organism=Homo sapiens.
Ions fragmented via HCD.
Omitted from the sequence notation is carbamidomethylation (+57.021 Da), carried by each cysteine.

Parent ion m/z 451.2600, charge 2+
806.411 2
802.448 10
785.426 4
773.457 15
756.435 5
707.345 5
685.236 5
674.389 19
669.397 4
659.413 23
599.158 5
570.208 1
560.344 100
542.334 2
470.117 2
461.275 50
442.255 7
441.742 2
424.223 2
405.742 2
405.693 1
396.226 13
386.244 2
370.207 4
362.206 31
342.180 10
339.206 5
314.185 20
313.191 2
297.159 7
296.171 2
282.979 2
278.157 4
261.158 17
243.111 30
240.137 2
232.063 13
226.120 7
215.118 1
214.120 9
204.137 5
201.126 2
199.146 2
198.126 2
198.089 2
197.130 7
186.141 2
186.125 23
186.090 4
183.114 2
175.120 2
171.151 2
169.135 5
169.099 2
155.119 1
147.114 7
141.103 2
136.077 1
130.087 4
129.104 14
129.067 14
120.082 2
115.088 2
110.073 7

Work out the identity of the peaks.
[(147.114, "y1"), (204.137, "y2"), (261.158, "y3"), (362.206, "y4"), (461.275, "y5"), (560.344, "y6"), (659.413, "y7"), (773.457, "y8"), (129.067, "b2"), (243.111, "b3"), (342.180, "b4"), (129.104, "y1-H2O"), (130.087, "y1-NH3"), (186.125, "y2-H2O"), (542.334, "y6-H2O"), (756.435, "y8-NH3"), (424.223, "b5-NH3"), (215.118, "a3"), (314.185, "a4"), (442.255, "prec-H2O++"), (171.151, "internal VV-CO"), (183.114, "internal VT-H2O"), (186.090, "internal AN"), (199.146, "internal VV"), (201.126, "internal VT"), (214.120, "internal NV"), (313.191, "internal NVV")]

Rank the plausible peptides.
GANVVVTGGK (90%)

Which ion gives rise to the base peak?
The annotation at m/z 560.344 is y6, which stands for the last 6 residues (VVTGGK), charge 1+.